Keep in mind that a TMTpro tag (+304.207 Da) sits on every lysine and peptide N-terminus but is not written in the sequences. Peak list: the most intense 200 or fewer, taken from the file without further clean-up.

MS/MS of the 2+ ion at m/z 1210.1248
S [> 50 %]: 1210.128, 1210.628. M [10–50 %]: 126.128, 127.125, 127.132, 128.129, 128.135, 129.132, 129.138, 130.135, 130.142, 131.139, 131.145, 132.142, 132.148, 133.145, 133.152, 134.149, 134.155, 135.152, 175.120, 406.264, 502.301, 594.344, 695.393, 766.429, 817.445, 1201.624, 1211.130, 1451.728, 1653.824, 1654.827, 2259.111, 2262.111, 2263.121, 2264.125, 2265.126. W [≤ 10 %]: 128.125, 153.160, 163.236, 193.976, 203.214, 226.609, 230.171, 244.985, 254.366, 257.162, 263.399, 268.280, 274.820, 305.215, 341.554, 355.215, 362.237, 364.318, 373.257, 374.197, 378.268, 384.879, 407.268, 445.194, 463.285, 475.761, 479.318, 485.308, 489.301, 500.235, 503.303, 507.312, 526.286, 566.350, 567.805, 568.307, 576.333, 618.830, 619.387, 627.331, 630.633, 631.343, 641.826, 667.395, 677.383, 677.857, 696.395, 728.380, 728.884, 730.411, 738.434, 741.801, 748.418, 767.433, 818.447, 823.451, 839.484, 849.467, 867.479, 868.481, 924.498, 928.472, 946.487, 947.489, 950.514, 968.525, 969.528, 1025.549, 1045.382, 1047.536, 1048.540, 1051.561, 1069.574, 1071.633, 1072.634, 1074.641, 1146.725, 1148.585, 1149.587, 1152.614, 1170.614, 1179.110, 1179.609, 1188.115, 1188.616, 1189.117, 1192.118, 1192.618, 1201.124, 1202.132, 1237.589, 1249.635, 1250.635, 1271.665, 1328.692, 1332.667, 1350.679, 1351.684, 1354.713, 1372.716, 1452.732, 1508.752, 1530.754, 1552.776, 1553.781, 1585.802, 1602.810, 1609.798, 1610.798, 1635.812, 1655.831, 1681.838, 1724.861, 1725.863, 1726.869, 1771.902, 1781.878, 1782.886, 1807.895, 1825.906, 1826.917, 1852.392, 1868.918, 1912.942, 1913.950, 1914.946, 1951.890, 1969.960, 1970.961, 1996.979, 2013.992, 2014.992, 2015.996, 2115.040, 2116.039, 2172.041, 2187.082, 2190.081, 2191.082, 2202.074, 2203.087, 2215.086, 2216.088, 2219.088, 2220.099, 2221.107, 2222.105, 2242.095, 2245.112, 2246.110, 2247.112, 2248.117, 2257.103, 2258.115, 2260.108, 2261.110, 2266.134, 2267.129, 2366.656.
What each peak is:
* 175.12 = y1 +R
* 373.26 = y3 +VV
* 502.30 = y4 +E
* 631.34 = y5 +E
* 730.41 = y6 +V
* 817.45 = y7 +S
* 946.49 = y8 +E
* 1047.54 = y9 +T
* 1148.59 = y10 +T
* 1249.64 = y11 +T
* 1350.68 = y12 +T
* 1451.73 = y13 +T
* 1552.78 = y14 +T
* 1653.82 = y15 +T
* 1724.86 = y16 +A
* 1825.91 = y17 +T
* 1912.94 = y18 +S
* 2013.99 = y19 +T
* 406.26 = b1 +T
* 507.31 = b2 +T
* 594.34 = b3 +S
* 695.39 = b4 +T
* 766.43 = b5 +A
* 867.48 = b6 +T
* 968.53 = b7 +T
* 1069.57 = b8 +T
* 1170.61 = b9 +T
* 1271.67 = b10 +T
* 1372.72 = b11 +T
* 1602.81 = b13 +TE
* 257.16 = y2-NH3
* 928.47 = y8-H2O
* 1332.67 = y12-H2O
* 1635.81 = y15-H2O
* 1807.90 = y17-H2O
* 1996.98 = y19-NH3
* 489.30 = b2-H2O
* 576.33 = b3-H2O
* 677.38 = b4-H2O
* 748.42 = b5-H2O
* 849.47 = b6-H2O
* 950.51 = b7-H2O
* 1051.56 = b8-H2O
* 1152.61 = b9-H2O
* 1354.71 = b11-H2O
* 378.27 = a1
* 479.32 = a2
* 566.35 = a3
* 667.40 = a4
* 738.43 = a5
* 839.48 = a6
* 1201.12 = p-H2O++
* 1210.13 = p++
* 445.19 = int(ESVE)
* 305.22 = cleaved tag
* 126.13 = reporter
* 127.13 = reporter
* 127.13 = reporter
* 128.13 = reporter
* 128.13 = reporter
* 128.14 = reporter
* 129.13 = reporter
* 129.14 = reporter
* 130.14 = reporter
* 130.14 = reporter
* 131.14 = reporter
* 131.15 = reporter
* 132.14 = reporter
* 132.15 = reporter
* 133.15 = reporter
* 133.15 = reporter
* 134.15 = reporter
* 134.16 = reporter
* 135.15 = reporter
* 407.27 = b1 M+1
* 503.30 = y4 M+1
* 696.40 = b4 M+1
* 767.43 = b5 M+1
* 818.45 = y7 M+1
* 868.48 = b6 M+1
* 947.49 = y8 M+1
* 969.53 = b7 M+1
* 1048.54 = y9 M+1
* 1149.59 = y10 M+1
* 1201.62 = p-H2O++ M+1
* 1202.13 = p-H2O++ M+2
* 1210.63 = p++ M+1
* 1211.13 = p++ M+2
* 1250.64 = y11 M+1
* 1351.68 = y12 M+1
* 1452.73 = y13 M+1
* 1553.78 = y14 M+1
* 1654.83 = y15 M+1
* 1655.83 = y15 M+2
* 1725.86 = y16 M+1
* 1726.87 = y16 M+2
* 1826.92 = y17 M+1
* 1913.95 = y18 M+1
* 1914.95 = y18 M+2
* 2014.99 = y19 M+1
* 2016.00 = y19 M+2
Peptide call: TTSTATTTTTTTESVEEVVR
Match confidence: very high
Could also be: none
Modified residues: only the fixed ones
Formula: C93[13C]7H172N24[15N]2O42
Mass error: +2.2 ppm
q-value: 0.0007
Protein's organism: Mus musculus
Precursor neutral mass: 2418.235 Da
Residues the ladder does not order: none

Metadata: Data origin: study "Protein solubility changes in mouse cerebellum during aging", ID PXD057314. The sample is from Mus musculus. Conditions of this sample: run type: fraction series; material: cerebellum; fraction: 30. The protease used was trypsin. The instrument was Orbitrap Exploris 480, and the fragmentation method was HCD.